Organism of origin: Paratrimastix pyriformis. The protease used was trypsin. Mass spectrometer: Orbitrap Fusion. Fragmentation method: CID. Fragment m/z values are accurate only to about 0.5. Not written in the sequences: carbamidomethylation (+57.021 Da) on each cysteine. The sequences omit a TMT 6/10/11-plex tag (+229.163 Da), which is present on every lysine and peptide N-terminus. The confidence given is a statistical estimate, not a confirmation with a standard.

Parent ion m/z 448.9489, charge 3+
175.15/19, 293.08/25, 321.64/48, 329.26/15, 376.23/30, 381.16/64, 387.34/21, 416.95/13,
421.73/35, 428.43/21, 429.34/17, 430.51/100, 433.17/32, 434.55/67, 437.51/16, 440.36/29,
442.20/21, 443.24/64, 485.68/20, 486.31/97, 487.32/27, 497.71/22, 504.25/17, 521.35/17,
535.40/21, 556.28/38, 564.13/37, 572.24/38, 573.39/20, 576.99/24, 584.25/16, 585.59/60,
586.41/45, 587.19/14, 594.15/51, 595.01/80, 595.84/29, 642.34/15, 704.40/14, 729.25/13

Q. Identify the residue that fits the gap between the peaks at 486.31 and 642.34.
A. The two peaks differ by 156.03; this matches arginine (R), residue mass 156.10.

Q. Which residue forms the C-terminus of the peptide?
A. Arginine, i.e. R.

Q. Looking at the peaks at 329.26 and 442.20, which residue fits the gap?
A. That is a gap of 112.94, so it matches leucine or isoleucine (L/I) (residue mass 113.08).

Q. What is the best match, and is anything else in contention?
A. VLNFRPLTR - 99%

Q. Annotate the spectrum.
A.
y_1	175.15
y_4	486.31
y_5	642.34
y_5^2+	321.64
b_1	329.26
b_2	442.20
b_3	556.28
b_5^2+	430.51
b_7^2+	535.40
b_8^2+	585.59
b_8-H2O^2+	576.99
y_4 isotope	487.32

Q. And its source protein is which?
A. Intraflagellar transport protein 57 (PAPYR_6447, A0ABQ8UKD1), residues 95 to 103.

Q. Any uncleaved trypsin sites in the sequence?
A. Zero.

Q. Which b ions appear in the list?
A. b1, b2, b3, b5, b7 and b8.